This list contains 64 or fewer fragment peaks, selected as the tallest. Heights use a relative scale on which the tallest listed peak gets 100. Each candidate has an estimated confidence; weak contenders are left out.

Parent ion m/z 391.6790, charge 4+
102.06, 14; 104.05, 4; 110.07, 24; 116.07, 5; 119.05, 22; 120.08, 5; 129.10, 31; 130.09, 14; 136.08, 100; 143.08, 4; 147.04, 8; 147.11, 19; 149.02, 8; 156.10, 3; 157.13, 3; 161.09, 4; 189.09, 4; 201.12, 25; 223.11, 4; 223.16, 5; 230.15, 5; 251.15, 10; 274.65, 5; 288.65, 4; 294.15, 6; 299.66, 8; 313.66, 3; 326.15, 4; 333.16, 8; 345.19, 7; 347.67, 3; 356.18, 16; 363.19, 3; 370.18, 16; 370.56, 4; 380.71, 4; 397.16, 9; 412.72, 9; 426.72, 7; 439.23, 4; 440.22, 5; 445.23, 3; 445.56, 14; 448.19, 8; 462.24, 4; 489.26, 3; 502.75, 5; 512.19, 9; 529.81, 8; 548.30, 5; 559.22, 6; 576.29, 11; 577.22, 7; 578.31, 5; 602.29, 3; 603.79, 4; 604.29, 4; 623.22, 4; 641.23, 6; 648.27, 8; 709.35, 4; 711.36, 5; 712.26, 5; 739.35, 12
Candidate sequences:
1. YSTHLHLAEDCM[+15.9949]K 0.99
Formula: C66H102N18O22S2
Calculated monoisotopic mass: 1562.6857 Da
Mass error: +0.7 ppm
Explained intensity: 61%
Backbone bonds with an ion: 8 of 12
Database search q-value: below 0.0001
Taxon: Mus musculus
Residues the ladder does not order: Y1-L5
Fragment ions: 147.11 (y1) | 294.15 (y2) | 397.16 (y3) | 512.19 (y4) | 641.23 (y5) | 712.26 (y6) | 602.29 (b5) | 739.35 (b6) | 370.18 (b6^2) | 426.72 (b7^2) | 462.24 (b8^2) | 129.10 (y1-H2O) | 130.09 (y1-NH3) | 230.15 (y2-CH4SO) | 333.16 (y3-CH4SO) | 448.19 (y4-CH4SO) | 623.22 (y5-H2O) | 648.27 (y6-CH4SO) | 223.11 (a2) | 711.36 (a6) | 161.09 (ST-CO internal) | 189.09 (ST internal) | 223.16 (HL-CO internal) | 251.15 (HL internal) | 326.15 (STH internal) | 439.23 (STHL internal) | 102.06 (immonium E) | 104.05 (immonium M) | 110.07 (immonium H) | 136.08 (immonium Y)

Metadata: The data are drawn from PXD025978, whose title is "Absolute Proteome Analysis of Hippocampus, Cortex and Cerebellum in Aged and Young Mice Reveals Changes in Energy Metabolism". In terms of species, the sample is from Mus musculus. Recorded for this sample: strain: C57BL/10J; extract: SDS lysate, MED FASP LysC and trypsin digest. Digest: trypsin. MS/MS on Q Exactive HF, fragmentation by HCD.